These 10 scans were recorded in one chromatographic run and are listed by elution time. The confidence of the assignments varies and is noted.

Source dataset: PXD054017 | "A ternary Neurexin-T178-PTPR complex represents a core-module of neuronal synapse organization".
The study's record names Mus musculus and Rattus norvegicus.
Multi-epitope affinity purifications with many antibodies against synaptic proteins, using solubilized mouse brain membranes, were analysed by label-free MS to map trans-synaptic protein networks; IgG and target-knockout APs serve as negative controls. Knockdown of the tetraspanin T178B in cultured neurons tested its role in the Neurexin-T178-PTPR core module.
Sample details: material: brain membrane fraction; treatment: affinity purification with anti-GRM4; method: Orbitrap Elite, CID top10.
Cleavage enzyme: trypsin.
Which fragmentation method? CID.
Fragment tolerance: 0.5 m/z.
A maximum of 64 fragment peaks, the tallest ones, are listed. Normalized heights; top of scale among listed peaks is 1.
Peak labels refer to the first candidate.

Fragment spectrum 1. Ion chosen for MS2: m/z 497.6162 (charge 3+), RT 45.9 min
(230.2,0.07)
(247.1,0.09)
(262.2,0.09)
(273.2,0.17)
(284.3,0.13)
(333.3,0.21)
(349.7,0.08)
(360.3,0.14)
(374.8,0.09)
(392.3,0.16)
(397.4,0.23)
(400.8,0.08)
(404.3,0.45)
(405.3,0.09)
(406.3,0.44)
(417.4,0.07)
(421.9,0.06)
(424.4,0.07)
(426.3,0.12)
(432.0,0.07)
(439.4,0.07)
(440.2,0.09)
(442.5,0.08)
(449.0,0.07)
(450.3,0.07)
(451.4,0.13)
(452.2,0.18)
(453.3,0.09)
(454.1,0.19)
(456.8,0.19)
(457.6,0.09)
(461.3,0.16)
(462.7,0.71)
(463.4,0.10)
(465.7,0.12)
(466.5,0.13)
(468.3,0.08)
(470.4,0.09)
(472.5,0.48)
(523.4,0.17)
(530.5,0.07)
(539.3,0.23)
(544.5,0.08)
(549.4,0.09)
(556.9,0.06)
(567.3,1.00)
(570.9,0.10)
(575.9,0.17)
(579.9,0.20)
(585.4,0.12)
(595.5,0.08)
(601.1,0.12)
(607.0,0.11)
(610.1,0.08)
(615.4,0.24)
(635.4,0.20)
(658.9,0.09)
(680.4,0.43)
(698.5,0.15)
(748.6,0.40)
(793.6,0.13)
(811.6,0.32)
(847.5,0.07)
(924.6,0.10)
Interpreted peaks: y2 = 262.2, y3 = 333.3, y4 = 404.3, y5 = 567.3, y6 = 680.4, y7 = 793.6, y11++ = 610.1, b3 = 273.2, b4 = 360.3, b6 = 585.4, b7 = 698.5, b7++ = 349.7, b8 = 811.6, b8++ = 406.3, b9 = 924.6, b9++ = 462.7, b10++ = 544.5, b11++ = 579.9, b12++ = 615.4, b13++ = 658.9, y5-H2O = 549.4, b5-NH3 = 440.2, b11-H2O++ = 570.9, y5++ or b6-H2O++ = 284.3, y7++ or b8-H2O++ = 397.4, y8++ or b9-H2O++ = 454.1, y4 iso1 = 405.3
Possible peptides:
- SGKSPQLLIYAASR, 99%
Mods: none
Calculated monoisotopic mass: 1489.8253 Da
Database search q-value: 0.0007
Species: Rattus norvegicus

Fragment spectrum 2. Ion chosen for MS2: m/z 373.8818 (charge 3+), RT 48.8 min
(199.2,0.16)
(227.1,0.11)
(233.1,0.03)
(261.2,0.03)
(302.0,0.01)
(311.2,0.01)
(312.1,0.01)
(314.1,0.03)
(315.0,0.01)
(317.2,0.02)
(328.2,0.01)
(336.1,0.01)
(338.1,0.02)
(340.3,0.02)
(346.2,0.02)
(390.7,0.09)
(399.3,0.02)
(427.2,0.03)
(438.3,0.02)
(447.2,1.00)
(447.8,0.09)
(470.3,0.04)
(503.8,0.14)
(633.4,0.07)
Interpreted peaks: y3 = 399.3, y4 = 470.3, y5 = 633.4, y6++ = 390.7, y7++ = 447.2, y8++ = 503.8, b2 = 227.1, a2 = 199.2
Possible peptides:
- LLIFYASHR, 99%
Mods: none
Calculated monoisotopic mass: 1118.6237 Da
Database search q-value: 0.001

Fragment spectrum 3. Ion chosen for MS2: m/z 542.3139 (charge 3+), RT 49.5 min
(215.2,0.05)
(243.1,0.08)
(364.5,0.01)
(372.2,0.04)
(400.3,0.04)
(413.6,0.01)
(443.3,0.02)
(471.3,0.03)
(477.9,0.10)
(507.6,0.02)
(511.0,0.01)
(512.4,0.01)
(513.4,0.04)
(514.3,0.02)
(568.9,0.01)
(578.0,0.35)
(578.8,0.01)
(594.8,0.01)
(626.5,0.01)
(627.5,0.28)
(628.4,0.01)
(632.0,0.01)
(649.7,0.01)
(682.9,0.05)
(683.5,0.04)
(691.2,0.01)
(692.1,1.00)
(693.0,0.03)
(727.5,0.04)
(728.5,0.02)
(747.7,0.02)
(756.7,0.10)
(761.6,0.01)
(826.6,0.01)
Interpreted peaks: y3 = 400.3, y4 = 513.4, y6 = 727.5, y7 = 826.6, y9++ = 477.9, y11++ = 578.0, y12++ = 627.5, y13++ = 692.1, y14++ = 756.7, b2 = 243.1, b3 = 372.2, b4 = 471.3, a2 = 215.2, y4 iso1 = 514.3
Possible peptides:
- LEEVAEGAVTILPKR, 99%
Mods: none
Calculated monoisotopic mass: 1623.9196 Da
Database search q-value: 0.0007

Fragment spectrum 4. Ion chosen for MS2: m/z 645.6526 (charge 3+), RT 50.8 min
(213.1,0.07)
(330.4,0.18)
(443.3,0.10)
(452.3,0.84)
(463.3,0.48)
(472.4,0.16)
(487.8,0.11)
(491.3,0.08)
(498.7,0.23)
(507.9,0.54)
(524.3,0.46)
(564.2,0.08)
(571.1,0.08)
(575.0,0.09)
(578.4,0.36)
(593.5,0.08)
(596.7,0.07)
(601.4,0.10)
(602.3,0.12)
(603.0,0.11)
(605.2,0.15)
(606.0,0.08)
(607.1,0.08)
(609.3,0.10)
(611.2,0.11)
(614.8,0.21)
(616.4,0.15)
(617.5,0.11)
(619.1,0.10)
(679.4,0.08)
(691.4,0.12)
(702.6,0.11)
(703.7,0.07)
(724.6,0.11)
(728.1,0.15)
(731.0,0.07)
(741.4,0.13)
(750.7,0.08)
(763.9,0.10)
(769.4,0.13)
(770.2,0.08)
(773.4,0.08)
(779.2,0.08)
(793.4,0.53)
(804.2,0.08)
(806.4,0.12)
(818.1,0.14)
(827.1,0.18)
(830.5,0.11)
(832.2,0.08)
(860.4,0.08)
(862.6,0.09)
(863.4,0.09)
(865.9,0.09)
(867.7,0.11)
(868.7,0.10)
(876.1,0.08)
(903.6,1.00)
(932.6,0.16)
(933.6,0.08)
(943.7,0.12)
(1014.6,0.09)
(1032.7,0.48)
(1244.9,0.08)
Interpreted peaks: y4 = 491.3, y5 = 578.4, y6 = 691.4, y7 = 806.4, y8 = 903.6, y9++ = 487.8, y16++ = 863.4, b6 = 702.6, b7 = 773.4, b8 = 860.4, b10 = 1032.7, b12 = 1244.9, b13++ = 679.4, b9-H2O++ = 472.4, b10-H2O = 1014.6, b10-H2O++ = 507.9, b4 or y8++ = 452.3
Possible peptides:
- IPQISYASTAPDLSDNSR, 99%
Mods: none
Calculated monoisotopic mass: 1933.9381 Da
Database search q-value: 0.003

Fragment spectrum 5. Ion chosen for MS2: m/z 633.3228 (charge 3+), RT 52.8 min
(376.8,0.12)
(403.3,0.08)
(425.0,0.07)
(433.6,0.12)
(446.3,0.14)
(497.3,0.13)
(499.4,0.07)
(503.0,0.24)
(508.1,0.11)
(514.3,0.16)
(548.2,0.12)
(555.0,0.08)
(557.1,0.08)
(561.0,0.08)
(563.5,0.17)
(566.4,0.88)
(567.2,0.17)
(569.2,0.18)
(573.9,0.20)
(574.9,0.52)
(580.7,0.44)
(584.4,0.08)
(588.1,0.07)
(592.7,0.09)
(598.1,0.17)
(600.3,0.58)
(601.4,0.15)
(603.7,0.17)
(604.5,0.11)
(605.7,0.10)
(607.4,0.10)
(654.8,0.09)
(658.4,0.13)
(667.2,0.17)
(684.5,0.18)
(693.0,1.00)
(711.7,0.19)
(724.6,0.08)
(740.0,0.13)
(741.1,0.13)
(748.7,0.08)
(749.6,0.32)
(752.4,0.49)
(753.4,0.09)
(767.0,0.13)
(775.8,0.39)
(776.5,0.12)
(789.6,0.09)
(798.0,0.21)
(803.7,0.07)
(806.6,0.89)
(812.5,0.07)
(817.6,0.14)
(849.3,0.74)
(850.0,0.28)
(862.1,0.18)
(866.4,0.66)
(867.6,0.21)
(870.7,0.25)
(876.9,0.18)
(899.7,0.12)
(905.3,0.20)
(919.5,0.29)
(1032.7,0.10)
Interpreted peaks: y3 = 403.3, y4 = 566.4, y5 = 752.4, y5++ = 376.8, y6 = 866.4, y10++ = 693.0, y11++ = 749.6, y12++ = 806.6, y13++ = 870.7, y13+++ = 580.7, b5 = 514.3, b8 = 919.5, b9 = 1032.7, b10++ = 573.9, b11++ = 667.2, b12++ = 748.7, b13++ = 812.5, b5-NH3 = 497.3, y4 iso1 = 567.2, y5 iso1 = 753.4, y6 iso1 = 867.6
Possible peptides:
- ASQNINKYLNWYQQK, 99%
Mods: none
Calculated monoisotopic mass: 1896.9482 Da
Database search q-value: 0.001

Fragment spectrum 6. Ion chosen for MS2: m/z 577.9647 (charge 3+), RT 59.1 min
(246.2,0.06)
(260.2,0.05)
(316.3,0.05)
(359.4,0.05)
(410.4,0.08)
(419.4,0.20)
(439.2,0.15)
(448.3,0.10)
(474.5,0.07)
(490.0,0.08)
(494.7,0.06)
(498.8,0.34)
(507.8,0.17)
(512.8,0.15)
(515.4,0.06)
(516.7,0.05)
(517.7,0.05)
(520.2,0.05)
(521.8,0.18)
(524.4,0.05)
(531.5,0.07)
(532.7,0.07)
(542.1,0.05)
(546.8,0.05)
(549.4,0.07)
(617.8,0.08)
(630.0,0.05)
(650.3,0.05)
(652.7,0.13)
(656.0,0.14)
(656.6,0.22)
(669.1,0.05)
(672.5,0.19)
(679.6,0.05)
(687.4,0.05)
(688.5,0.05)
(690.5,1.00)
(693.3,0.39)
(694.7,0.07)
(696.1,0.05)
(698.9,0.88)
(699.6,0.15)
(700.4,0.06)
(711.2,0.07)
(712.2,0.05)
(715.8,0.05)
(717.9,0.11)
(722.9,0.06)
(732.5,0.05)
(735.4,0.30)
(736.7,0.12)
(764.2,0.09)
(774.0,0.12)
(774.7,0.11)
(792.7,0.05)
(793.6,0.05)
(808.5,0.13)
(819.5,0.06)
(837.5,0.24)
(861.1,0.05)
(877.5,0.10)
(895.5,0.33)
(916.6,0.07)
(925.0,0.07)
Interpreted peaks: no ion series assigned
Possible peptides: no confident match

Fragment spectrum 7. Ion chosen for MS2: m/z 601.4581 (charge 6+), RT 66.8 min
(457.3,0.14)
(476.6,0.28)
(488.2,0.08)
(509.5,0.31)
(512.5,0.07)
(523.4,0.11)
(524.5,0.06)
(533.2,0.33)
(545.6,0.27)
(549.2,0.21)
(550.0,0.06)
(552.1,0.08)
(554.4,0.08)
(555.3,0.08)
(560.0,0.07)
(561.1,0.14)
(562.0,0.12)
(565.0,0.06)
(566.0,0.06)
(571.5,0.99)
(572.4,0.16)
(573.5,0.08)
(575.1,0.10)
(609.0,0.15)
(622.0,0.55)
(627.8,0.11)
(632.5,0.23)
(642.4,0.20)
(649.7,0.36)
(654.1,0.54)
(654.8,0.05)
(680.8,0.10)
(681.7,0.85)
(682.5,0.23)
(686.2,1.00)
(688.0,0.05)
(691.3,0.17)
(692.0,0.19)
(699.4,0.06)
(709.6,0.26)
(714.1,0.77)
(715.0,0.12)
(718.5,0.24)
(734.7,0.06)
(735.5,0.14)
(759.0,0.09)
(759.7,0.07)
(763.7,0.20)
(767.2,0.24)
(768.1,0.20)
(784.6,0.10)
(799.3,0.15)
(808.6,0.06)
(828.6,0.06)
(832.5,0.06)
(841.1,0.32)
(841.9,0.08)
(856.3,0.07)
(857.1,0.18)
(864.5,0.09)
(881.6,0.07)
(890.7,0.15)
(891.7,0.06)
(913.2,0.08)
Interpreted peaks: y9++ = 523.4, y12++ = 714.1, b7 = 735.5, b8 = 864.5, b12++ = 654.1, b15++ = 841.1, b16++ = 890.7
Possible peptides:
- IGQDSAYEQEGKVQFVIDAVYAM(ox)GHALHAM(ox)HR, 90%
Mods: oxidation on M23 and oxidation on M30
Calculated monoisotopic mass: 3602.7035 Da
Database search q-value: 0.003

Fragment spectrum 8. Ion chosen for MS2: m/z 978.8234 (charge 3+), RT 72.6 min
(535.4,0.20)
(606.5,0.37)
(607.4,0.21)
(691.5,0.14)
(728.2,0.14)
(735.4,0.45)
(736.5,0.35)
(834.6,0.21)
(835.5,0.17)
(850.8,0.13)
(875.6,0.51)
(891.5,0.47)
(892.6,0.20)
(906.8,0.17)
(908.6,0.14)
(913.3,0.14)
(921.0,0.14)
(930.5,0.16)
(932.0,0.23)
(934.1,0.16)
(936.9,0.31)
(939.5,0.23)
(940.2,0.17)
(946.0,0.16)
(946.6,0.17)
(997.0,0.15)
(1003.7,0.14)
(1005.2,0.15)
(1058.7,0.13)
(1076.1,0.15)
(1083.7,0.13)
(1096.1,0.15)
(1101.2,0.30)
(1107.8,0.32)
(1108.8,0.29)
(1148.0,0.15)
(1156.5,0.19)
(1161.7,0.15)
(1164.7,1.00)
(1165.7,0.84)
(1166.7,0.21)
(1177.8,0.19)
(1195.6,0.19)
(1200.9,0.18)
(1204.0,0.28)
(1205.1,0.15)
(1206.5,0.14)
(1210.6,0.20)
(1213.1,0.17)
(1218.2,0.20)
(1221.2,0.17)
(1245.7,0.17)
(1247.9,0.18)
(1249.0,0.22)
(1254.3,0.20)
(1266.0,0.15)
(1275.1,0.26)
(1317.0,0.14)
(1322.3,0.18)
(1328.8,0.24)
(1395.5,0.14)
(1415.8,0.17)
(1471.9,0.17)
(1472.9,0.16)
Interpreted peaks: y4 = 535.4, y5 = 606.5, y6 = 735.4, y7 = 834.6, y8 = 891.5, y10 = 1107.8, y11 = 1164.7, y14 = 1471.9, y18++ = 936.9, y22++ = 1161.7, b7 = 875.6, b23++ = 1200.9, y8 iso1 = 892.6, y11 iso1 = 1165.7, y14 iso1 = 1472.9
Possible peptides:
- ALKWNYVSTLASEGSYGESGVEAFIQK, 99%
Mods: none
Calculated monoisotopic mass: 2933.4447 Da
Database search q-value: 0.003

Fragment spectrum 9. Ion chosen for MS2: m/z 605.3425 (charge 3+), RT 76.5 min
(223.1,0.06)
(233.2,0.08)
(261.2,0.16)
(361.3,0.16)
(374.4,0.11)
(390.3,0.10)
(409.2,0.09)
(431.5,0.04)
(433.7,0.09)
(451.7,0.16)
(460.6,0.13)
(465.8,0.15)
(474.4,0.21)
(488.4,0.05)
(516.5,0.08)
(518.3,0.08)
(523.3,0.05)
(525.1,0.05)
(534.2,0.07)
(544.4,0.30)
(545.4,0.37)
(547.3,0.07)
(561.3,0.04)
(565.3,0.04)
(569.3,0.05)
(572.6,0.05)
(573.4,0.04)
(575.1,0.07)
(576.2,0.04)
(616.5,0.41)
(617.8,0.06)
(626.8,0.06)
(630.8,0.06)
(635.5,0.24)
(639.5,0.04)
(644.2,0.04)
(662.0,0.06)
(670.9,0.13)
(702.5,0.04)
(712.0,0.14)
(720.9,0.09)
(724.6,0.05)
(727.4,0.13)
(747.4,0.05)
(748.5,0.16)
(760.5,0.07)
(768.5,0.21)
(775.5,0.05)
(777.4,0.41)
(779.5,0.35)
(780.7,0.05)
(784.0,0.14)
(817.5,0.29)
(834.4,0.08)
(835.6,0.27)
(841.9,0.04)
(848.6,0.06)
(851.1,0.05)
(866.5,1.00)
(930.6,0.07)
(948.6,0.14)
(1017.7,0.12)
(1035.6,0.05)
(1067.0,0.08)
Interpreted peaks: y3 = 361.3, y4 = 474.4, y5 = 545.4, y6 = 616.5, y7 = 779.5, y7++ = 390.3, y8 = 866.5, y8++ = 433.7, y14++ = 720.9, y15++ = 777.4, y16++ = 851.1, b2 = 261.2, b3 = 374.4, b4 = 431.5, b5 = 544.4, b7 = 748.5, b8 = 835.6, b9 = 948.6, b10 = 1035.6, b10++ = 518.3, b12++ = 635.5, b13++ = 670.9, b14++ = 727.4, b15++ = 784.0, y14-H2O++ = 712.0, y15-H2O++ = 768.5, b8-H2O = 817.5, b8-H2O++ = 409.2, b9-H2O = 930.6, b9-H2O++ = 465.8, b13-H2O++ = 662.0, a2 = 233.2
Possible peptides:
- IFLGLGM(ox)SISYAALLTK, 99%
Mods: oxidation on M7
Calculated monoisotopic mass: 1813.0059 Da
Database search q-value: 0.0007

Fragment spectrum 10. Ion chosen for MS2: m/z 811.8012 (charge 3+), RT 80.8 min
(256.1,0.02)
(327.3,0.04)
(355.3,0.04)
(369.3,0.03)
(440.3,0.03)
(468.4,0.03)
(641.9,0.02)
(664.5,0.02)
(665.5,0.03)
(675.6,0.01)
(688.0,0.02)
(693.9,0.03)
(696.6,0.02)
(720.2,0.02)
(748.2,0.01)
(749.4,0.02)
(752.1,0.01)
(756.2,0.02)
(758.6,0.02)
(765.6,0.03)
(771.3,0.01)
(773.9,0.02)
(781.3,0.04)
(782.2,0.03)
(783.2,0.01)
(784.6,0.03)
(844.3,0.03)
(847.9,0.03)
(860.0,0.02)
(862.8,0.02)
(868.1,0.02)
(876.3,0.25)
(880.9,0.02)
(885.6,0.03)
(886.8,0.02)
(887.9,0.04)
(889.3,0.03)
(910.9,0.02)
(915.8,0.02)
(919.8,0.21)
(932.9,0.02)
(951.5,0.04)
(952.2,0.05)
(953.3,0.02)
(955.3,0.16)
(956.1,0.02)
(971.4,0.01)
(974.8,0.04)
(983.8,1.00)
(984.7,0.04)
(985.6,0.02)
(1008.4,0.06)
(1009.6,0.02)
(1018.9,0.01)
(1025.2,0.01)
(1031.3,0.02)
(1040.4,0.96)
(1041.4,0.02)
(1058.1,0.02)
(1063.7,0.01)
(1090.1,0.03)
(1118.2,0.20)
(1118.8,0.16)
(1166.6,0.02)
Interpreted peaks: y16++ = 876.3, y17++ = 919.8, y18++ = 955.3, y19++ = 983.8, y20++ = 1040.4, y22++ = 1118.2, b3 = 256.1, b4 = 355.3, b5 = 468.4, y7-H2O = 885.6, y7-H2O iso1 = 886.8
Possible peptides:
- VVGVIGASGSSVSIM(ox)VANILRLFK, 90%
Mods: oxidation on M15
Calculated monoisotopic mass: 2432.3825 Da
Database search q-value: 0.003